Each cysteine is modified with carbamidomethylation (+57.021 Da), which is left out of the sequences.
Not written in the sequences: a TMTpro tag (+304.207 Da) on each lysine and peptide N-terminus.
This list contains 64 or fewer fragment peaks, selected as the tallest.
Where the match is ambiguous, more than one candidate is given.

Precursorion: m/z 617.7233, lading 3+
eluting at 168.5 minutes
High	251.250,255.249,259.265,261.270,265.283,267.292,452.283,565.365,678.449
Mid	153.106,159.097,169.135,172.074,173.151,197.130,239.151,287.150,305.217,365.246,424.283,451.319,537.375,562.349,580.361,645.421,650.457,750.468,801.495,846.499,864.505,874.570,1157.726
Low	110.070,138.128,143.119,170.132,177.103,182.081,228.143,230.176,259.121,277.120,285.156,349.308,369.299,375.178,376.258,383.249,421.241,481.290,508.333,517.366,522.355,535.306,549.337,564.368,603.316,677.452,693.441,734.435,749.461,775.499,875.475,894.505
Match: FLIPVLNGLEK
Reliability: confident
Mods: only the fixed ones
Formula: C76[13C]14H149N15[15N]4O21
Monoisotopic mass: 1850.1527 Da
Mass error: -2.5 ppm
Matched intensity: 36%
Backbone bonds with an ion: 10 of 10
Residues the ladder does not order: none
Ions assigned:
m/z 451.319: y1
m/z 580.361: y2
m/z 693.441: y3
m/z 750.468: y4
m/z 864.505: y5
m/z 452.283: b1
m/z 565.365: b2
m/z 678.449: b3
m/z 775.499: b4
m/z 874.570: b5
m/z 562.349: y2-H2O
m/z 846.499: y5-H2O
m/z 424.283: a1
m/z 537.375: a2
m/z 650.457: a3
m/z 285.156: internal-LNG

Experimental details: The sample is from Cricetulus griseus. Recorded for this sample: run type: fraction series; strain: CHO-K1 GS; material: cells; extract: tryptic peptides, high pH reversed-phase fraction; fraction: fraction 4. Proteins were proteolysed with trypsin. Data acquired on timsTOF Pro.